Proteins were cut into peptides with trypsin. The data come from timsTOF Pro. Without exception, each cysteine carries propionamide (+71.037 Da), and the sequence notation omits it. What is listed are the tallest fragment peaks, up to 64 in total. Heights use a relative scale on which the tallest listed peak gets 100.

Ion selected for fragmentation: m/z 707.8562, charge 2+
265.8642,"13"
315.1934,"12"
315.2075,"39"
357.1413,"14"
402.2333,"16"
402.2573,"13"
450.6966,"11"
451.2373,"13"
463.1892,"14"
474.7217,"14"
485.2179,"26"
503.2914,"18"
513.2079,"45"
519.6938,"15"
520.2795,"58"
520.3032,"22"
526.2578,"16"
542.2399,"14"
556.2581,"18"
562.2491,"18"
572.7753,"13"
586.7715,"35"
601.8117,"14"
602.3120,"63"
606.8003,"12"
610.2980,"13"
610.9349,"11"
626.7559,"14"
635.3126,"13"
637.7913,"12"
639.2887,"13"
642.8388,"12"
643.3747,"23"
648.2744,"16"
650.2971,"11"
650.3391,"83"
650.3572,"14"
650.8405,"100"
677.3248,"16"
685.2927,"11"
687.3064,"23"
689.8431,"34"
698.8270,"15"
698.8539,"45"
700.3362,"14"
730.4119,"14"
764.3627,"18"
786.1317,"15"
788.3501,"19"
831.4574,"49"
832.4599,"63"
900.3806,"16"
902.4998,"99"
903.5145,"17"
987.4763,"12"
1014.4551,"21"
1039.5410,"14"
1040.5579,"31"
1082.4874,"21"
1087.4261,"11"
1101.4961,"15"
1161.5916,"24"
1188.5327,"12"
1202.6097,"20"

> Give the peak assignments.
- y3+, 315.2075
- y4+, 402.2333
- y7+, 643.3747
- y8+, 730.4119
- y9+, 831.4574
- y10+, 902.4998
- y11+, 1039.5410
- y11++, 520.2795
- y12+, 1202.6097
- y12++, 601.8117
- y13++, 650.3391
- b4+, 513.2079
- b6+, 685.2927
- b9+, 900.3806
- b9++, 450.6966
- b11-H2O+, 1082.4874
- prec-H2O++, 698.8539
- y13++ isotope, 650.8405

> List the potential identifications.
DPYHATSGALSPAK
Est. probability: 99%

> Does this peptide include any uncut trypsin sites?
Zero.